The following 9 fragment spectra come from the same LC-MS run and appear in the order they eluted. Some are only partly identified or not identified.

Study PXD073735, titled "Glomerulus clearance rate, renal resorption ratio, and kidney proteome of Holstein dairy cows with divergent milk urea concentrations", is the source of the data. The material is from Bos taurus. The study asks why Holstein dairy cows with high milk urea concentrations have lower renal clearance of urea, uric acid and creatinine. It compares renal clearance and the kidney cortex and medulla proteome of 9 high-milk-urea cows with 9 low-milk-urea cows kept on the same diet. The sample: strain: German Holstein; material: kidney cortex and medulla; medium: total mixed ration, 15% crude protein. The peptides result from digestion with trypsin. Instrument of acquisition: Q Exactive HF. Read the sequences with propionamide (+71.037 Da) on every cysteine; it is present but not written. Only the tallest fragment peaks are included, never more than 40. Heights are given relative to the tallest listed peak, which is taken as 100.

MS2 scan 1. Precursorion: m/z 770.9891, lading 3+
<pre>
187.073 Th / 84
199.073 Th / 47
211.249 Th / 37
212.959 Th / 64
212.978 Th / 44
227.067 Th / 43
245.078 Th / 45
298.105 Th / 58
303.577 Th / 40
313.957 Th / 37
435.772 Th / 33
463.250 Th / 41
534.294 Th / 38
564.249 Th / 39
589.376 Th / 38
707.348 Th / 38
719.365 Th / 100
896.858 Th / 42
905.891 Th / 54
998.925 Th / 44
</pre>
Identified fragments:
ion	m/z
y8	719.365
b3-H2O	298.105
b2	245.078
b2-H2O	227.067
y5	463.250
y6	534.294
Candidate: EDAGEYECHASNSQGQASASAK - about even
Precursor neutral mass: 2309.945 Da

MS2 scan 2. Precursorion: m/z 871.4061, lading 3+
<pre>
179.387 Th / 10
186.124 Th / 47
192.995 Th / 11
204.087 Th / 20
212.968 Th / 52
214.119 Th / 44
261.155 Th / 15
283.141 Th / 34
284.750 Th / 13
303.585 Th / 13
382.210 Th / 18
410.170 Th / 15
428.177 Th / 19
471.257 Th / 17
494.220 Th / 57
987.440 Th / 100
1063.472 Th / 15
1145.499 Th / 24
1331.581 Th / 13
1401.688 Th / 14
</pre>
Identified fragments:
ion	m/z
y9	987.440
y9++	494.220
a2	186.124
b2	214.119
b3-H2O	283.141
y11	1145.499
internal PGSAD	428.177
b4-H2O	382.210
b5	471.257
y2	261.155
y13	1331.581
Candidate: NVSVAPGSADVVANGEGTPGDEQAENK - about even
Precursor neutral mass: 2611.196 Da

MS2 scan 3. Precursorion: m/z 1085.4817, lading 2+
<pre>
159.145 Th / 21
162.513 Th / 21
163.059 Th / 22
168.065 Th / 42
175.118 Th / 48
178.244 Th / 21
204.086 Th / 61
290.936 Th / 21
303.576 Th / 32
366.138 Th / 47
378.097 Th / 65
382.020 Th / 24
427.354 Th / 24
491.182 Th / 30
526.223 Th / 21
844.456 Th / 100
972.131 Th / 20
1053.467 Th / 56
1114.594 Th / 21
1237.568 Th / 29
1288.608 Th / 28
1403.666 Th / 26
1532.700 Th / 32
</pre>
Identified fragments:
ion	m/z
y7	844.456
b3	378.097
y1	175.118
y13	1532.700
b4	491.182
y11	1288.608
y12	1403.666
y10	1114.594
Candidate: DDM(ox)IFEDCGNVPSELKDR - highly likely
Calculated mass: 2168.9354 Da | Precursor neutral mass: 2168.949 Da | Order taken from the database: D1-M3, G9-V11, P12-D17

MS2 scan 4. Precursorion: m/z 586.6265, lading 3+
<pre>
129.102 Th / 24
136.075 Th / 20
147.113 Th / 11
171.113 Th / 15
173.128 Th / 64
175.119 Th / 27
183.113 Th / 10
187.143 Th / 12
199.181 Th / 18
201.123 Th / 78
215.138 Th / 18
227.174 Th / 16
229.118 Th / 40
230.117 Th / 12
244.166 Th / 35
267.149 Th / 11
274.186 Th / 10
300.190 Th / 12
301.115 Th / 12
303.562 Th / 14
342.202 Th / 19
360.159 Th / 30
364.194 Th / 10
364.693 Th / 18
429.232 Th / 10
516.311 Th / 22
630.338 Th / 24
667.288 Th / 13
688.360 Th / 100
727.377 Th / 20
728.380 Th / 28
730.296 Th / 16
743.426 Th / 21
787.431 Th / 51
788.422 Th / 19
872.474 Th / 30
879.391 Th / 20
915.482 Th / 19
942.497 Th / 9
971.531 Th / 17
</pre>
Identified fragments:
ion	m/z
y6	688.360
y7	787.431
y1	175.119
y4	516.311
internal EIV	342.202
y8	915.482
b8	730.296
b3	301.115
y2	274.186
Candidate: DGQADSVGLQVGDEIVR - almost certain
Calculated mass: 1756.8592 Da | Precursor neutral mass: 1756.858 Da | Order taken from the database: D1-Q3, A4-G8, G12-D13, E14-I15
Probable second peptide in the scan: SLVEIADTVPK (2+), giving y1 147.113, b2 201.123, y2 244.166, b3 300.190, b4 429.232, b7 728.380, y7 743.426, y8 872.474, y9 971.531

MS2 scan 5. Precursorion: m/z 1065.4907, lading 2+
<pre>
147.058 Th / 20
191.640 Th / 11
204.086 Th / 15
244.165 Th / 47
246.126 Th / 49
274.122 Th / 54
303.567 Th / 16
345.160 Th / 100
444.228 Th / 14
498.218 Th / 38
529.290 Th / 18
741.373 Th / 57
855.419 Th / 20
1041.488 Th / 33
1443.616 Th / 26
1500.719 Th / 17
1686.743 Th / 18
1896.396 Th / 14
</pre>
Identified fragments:
ion	m/z
b3	345.160
y7	741.373
b2	274.122
a2	246.126
y2	244.165
internal PDGID	498.218
y9	1041.488
y8	855.419
a1	147.058
y16	1686.743
y5	529.290
y14	1500.719
b4	444.228
Candidate: CVAVGESDGSIWNPDGIDPK - highly likely
Calculated mass: 2128.9735 Da | Precursor neutral mass: 2128.967 Da | Order taken from the database: C1-V2, G5-E6, S7-I11, P14-D15, G16-D18, P19-K20

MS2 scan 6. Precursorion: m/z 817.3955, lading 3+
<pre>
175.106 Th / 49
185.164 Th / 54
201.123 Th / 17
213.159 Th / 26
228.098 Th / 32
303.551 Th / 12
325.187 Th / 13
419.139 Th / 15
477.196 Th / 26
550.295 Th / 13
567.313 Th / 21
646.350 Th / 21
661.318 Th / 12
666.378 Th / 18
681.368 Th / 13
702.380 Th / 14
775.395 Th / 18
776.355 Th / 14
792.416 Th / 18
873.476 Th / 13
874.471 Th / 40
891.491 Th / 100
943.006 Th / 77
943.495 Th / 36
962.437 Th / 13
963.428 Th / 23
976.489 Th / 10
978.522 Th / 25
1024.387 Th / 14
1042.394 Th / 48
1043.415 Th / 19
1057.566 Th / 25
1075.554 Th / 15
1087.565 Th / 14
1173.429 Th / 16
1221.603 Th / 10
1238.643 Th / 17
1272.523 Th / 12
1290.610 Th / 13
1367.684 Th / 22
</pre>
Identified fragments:
ion	m/z
b9	891.491
y2	175.106
b9-NH3	874.471
internal PSYE	477.196
b11-H2O	1057.566
b13	1367.684
b7-NH3	646.350
internal PLNLE	567.313
b8	792.416
b8-NH3	775.395
internal PLNLEV	666.378
b12	1238.643
internal TSDD	419.139
b9-H2O	873.476
b6	550.295
internal PLN	325.187
b12-NH3	1221.603
Candidate: GPAPLNLEVPSYEFTSDDMVIVG - highly likely
Calculated mass: 2449.1723 Da | Precursor neutral mass: 2449.165 Da | Order taken from the database: G1-N6, L7-E8, P10-Y12, F14-I21, V22-G23

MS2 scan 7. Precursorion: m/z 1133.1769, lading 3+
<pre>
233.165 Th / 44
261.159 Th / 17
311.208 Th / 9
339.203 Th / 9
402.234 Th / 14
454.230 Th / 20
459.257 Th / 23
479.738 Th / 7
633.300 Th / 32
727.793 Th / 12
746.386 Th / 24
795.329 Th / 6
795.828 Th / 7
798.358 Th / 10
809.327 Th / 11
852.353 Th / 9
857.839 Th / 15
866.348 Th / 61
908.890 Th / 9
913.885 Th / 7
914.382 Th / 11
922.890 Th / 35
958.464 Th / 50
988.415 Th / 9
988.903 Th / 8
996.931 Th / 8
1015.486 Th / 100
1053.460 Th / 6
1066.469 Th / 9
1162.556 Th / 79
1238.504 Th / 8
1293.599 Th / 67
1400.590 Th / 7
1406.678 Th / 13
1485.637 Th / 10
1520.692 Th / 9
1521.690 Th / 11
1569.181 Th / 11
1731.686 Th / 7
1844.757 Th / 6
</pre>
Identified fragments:
ion	m/z
y10	1015.486
y11	1162.556
y12	1293.599
y9	958.464
a2	233.165
y6	633.300
y7	746.386
y5	459.257
internal PAGLD	454.230
b2	261.159
y4	402.234
y13	1406.678
y29++	1569.181
internal PAGL	339.203
y9++	479.738
Candidate: LFPAGLDQTDMHGDSEYNIMFGPDICGPGTK - highly likely
Calculated mass: 3396.5101 Da | Precursor neutral mass: 3396.509 Da | Order taken from the database: L1-F2, P3-N18, P23-D24, P28-K31

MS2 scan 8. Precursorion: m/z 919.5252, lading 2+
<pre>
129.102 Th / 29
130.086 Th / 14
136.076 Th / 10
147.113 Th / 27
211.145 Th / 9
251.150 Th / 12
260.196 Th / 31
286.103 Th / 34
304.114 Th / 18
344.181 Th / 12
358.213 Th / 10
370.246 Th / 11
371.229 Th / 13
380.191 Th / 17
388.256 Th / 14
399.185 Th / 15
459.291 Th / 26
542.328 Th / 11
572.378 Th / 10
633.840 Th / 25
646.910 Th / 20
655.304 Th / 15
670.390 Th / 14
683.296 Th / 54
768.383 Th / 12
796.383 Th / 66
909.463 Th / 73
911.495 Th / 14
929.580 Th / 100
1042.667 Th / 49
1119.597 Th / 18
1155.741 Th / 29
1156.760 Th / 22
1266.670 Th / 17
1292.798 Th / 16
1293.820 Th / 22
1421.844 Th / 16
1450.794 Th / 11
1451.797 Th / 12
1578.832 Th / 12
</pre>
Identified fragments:
ion	m/z
y8	929.580
b8	909.463
b7	796.383
b6	683.296
y9	1042.667
b3-H2O	286.103
y2	260.196
y10	1155.741
y1-H2O	129.102
y1	147.113
y4	459.291
b11++	633.840
y11++	646.910
b3	304.114
b10	1119.597
b11	1266.670
internal IEH	380.191
y12	1421.844
y11	1292.798
b4-H2O	399.185
a6	655.304
y3	388.256
y1-NH3	130.086
internal PLFLAQ	670.390
y3-NH3	371.229
internal HL	251.150
a7	768.383
b13 iso1	1451.797
b14	1578.832
internal TIE	344.181
y3-H2O	370.246
b13	1450.794
y5	572.378
internal PLF	358.213
internal LP	211.145
Candidate: DSTIEHLLPLFLAQLK - almost certain
Calculated mass: 1837.0349 Da | Precursor neutral mass: 1837.036 Da | Order taken from the database: D1-T3, P9-L10

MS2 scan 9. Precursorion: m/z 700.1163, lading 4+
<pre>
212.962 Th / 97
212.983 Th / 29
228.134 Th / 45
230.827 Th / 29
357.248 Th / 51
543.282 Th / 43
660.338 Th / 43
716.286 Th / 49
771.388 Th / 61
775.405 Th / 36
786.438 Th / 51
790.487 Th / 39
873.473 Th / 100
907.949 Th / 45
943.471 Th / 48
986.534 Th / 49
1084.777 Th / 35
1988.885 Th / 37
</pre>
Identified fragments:
ion	m/z
y8	873.473
b7	771.388
y3	357.248
y7	786.438
internal PSLCED	716.286
y9	986.534
b2	228.134
y16++	907.949
b5	543.282
Candidate: NLSDLIDLVPSLCEDLLSSVDQPLK - highly likely
Calculated mass: 2796.4467 Da | Precursor neutral mass: 2796.436 Da | Order taken from the database: N1-L2, S3-L5, I6-D7, L8-V9, P10-L16, S19-Q22, P23-K25